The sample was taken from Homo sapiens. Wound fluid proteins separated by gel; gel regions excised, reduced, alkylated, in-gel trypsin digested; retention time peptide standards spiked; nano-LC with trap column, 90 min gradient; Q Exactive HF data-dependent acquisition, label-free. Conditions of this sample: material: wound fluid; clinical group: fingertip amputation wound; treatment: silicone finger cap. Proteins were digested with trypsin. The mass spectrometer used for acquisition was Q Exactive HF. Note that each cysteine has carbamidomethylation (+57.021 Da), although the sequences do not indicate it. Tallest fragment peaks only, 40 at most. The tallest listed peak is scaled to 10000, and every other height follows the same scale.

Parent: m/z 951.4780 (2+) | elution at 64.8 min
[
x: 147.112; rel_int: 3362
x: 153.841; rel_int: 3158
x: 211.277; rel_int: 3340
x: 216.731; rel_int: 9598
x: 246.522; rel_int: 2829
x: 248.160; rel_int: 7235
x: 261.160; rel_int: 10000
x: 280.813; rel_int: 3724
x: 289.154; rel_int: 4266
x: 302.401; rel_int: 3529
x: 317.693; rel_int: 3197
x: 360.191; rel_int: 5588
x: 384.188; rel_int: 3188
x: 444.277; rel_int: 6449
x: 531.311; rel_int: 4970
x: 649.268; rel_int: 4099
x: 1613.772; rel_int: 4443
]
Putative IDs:
* [+26.0157]-VYACEVTHQGLSSPVTK	40%
Neutral mass: 1900.941 Da
What each peak is:
m/z 147.11: y1
m/z 248.16: y2
m/z 261.16: a2
m/z 289.15: b2
m/z 360.19: b3
m/z 444.28: y4
m/z 531.31: y5
m/z 649.27: b5
m/z 1613.77: y15